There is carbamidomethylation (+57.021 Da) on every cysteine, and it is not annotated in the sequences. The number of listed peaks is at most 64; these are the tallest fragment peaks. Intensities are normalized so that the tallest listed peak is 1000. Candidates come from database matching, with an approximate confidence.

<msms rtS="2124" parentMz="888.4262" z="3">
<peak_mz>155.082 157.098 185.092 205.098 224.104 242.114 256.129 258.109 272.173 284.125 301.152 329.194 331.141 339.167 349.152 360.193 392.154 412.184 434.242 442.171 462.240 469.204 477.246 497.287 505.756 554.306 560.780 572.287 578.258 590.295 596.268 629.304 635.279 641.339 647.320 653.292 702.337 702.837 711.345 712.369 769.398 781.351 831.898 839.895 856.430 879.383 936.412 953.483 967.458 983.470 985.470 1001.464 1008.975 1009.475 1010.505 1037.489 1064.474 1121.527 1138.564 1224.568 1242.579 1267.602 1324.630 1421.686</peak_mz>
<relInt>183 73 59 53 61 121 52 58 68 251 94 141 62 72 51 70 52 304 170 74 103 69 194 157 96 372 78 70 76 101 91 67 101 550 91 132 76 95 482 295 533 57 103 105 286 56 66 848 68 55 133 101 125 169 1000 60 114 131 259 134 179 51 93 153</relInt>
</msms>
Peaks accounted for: 155.082 (int(GP)), 157.098 (int(SP-CO)), 185.092 (int(SP)), 205.098 (b2), 224.104 (int(PGS-H2O)), 242.114 (int(PGS)), 258.109 (int(EQ)), 272.173 (y2), 284.125 (int(PGE)), 329.194 (y3), 331.141 (b4-H2O), 339.167 (int(PPGS)), 349.152 (b4), 412.184 (int(PGEQ)), 434.242 (a5), 462.240 (b5), 469.204 (int(PGEQG)), 477.246 (y11++), 497.287 (y5), 505.756 (y12++), 554.306 (y6), 560.780 (y13-H2O++), 572.287 (b6-H2O), 590.295 (b6), 629.304 (b7-H2O), 641.339 (y7), 647.320 (b7), 702.337 (y16-H2O++), 702.837 (y16-NH3++), 711.345 (y16++), 712.369 (y8), 769.398 (y9), 839.895 (y19++), 856.430 (y10), 953.483 (y11), 967.458 (b11-H2O), 985.470 (b11), 1008.975 (y23++), 1009.475 (y23++ 13C), 1010.505 (y12), 1037.489 (y24++), 1138.564 (y13), 1224.568 (b14-H2O), 1242.579 (b14), 1267.602 (y14), 1324.630 (y15), 1421.686 (y16)
Possible sequences: {"GFSGLQGPPGSP[Oxidation]GSPGEQGPSGASGPAGPR": "40%", "GFSGLQGPP[Oxidation]GSPGSPGEQGPSGASGPAGPR": "30%"}

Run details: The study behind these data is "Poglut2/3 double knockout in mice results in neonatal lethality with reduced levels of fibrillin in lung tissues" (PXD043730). The sample was obtained from Mus musculus. Digestion: trypsin. Recorded with HCD fragmentation (instrument: Q Exactive).